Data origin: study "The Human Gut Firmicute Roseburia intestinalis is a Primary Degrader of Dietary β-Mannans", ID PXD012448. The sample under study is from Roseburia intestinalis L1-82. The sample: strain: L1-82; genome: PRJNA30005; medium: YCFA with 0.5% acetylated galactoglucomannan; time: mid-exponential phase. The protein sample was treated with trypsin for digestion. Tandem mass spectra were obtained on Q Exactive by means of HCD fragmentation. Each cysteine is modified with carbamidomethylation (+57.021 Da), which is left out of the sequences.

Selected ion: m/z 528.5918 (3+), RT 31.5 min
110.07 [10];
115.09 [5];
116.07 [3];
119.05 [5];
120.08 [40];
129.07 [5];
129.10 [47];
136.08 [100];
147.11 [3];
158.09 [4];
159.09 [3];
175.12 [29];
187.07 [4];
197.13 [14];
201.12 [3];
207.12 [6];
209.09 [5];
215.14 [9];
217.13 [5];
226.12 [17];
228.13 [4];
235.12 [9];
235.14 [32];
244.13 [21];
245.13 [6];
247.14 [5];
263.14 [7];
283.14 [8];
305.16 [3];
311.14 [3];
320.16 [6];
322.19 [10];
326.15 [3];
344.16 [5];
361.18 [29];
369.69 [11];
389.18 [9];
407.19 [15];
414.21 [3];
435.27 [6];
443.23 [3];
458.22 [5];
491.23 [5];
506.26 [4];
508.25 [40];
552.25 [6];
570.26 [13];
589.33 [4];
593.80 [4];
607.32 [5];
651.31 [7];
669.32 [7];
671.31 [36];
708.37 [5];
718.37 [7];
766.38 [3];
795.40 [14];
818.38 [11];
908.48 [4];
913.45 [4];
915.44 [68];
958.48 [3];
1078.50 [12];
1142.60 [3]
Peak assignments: y1 (175.12), y3 (361.18), y4 (508.25), y5 (671.31), y6 (818.38), y7 (915.44), y7²⁺ (458.22), y8 (1078.50), b2 (263.14), b4 (506.26), b5 (669.32), b6 (766.38), b7 (913.45), y1-NH3 (158.09), y3-NH3 (344.16), y4-NH3 (491.23), b2-H2O (245.13), b5-H2O (651.31), a2 (235.14), int(GE) (187.07), int(DK) (244.13), int(FY-CO) (283.14), int(FY) (311.14), int(YDK) (407.19), int(YDKY) (570.26), imm(F) (120.08), imm(Y) (136.08)
Leading candidate: VYDKYPFYFGER
Chance of being right: 0.99
Competing matches: none
Molecular formula: C78H102N16O20
Calculated mass: 1582.7456 Da
Precursor mass error: +5.0 ppm
Bonds covered: 8 of 11
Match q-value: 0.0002
Protein: Cytidylate kinase (cmk_7, C7G862)
Location: 43-54
Species: Roseburia intestinalis
Precursor neutral mass: 1582.754 Da
Order not fixed by the main ion series: V1-Y2, D3-K4, G10-E11